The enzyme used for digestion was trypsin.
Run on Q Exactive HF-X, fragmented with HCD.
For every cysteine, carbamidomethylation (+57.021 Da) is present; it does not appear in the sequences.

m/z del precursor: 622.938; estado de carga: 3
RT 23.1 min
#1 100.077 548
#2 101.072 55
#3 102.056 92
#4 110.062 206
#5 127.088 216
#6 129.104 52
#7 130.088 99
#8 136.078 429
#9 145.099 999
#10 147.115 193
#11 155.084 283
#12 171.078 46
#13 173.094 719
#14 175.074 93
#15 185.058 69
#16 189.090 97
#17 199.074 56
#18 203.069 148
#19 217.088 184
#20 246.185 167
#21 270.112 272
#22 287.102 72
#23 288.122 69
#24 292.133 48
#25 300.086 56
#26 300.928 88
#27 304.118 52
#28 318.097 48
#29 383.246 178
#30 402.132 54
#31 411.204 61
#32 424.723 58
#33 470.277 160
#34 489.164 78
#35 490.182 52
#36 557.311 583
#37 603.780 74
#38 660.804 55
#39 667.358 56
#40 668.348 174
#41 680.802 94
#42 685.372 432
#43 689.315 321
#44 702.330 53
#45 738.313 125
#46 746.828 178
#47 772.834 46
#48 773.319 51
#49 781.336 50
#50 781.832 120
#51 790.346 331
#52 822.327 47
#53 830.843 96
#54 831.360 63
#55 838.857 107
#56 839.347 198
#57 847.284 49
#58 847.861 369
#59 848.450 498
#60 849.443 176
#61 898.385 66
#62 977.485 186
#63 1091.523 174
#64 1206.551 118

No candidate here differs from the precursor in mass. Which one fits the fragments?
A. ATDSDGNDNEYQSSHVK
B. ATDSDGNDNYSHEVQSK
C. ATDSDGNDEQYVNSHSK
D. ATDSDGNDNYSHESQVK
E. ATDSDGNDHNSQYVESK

Answer: A

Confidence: 0.99
Assigned peaks: immonium Q 101.072, immonium E 102.056, y1-H2O 129.104, y1-NH3 130.088, immonium Y 136.078, a2 145.099, y1 147.115, b2-H2O 155.084, b2 173.094, internal SS 175.074, internal DS-H2O 185.058, internal DS 203.069, y2 246.185, b3-H2O 270.112, internal DGN 287.102, b3 288.122, internal YQ 292.133, internal DSD-H2O 300.086, internal TDS 304.118, internal DSD 318.097, y3 383.246, internal DGND 402.132, internal SSHV 411.204, y7++ 424.723, y4 470.277, b5 490.182, y5 557.311, y10++ 603.780, y11++ 660.804, y6-H2O 667.358, y6-NH3 668.348, y12-NH3++ 680.802, y6 685.372, y12++ 689.315, y13-NH3++ 738.313, y13++ 746.828, y14-H2O++ 781.336, y14-NH3++ 781.832, y14++ 790.346, y15-H2O++ 838.857, y15-NH3++ 839.347, y15++ 847.861, y16++ 898.385, y8 977.485, y9 1091.523, y10 1206.551